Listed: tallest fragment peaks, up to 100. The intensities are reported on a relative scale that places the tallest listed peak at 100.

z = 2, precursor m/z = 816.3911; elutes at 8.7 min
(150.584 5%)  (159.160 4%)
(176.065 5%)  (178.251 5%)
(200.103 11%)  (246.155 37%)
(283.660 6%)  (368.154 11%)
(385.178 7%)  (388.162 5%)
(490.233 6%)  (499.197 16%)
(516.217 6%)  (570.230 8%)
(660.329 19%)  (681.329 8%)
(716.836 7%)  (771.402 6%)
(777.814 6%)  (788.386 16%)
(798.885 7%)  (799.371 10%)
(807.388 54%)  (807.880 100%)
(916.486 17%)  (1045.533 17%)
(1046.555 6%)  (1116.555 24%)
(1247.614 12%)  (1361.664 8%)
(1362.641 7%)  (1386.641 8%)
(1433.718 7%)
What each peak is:
ion	m/z
y2 +AR	246.155
y4 +ED	490.233
y6 +GI	660.329
y7 +Q	788.386
y8 +K	916.486
y9 +E	1045.533
y10 +A	1116.555
y11 +M	1247.614
y12 +N	1361.664
y12++	681.329
y13++ +A	716.836
b2 +QA	200.103
b4 +AN	385.178
b5 +M	516.217
b13	1386.641
b4-NH3	368.154
b5-NH3	499.197
b6-NH3	570.230
parent-H2O++	807.388
parent-NH3++	807.880
internal AANM	388.162
Candidates, best first:
#1 QAANMAEKQGIEDAR (prob. 0.99)
Modified residues: none
Chemical formula: C65H110N22O25S
Calculated mass: 1630.7733 Da
Matched intensity: 84%
Backbone bonds with an ion: 10 of 14
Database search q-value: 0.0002
From protein: Flavin-dependent thymidylate synthase (thyX, A0A4P9C6U2)
Residues: 155-169
Organism: Eubacterium maltosivorans
Residues whose order the peaks leave open: Q1-A2, G10-I11, E12-D13, A14-R15

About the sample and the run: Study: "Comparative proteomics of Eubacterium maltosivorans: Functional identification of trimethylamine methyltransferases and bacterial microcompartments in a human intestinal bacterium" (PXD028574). Biological source: Eubacterium maltosivorans. Sample conditions: material: cells; medium: basal medium with 2.5 g/L peptone and 2.5 g/L yeast extract; time: late exponential phase. Proteins were digested with trypsin. Tandem mass spectra were obtained on Orbitrap Exploris 480 by means of HCD fragmentation.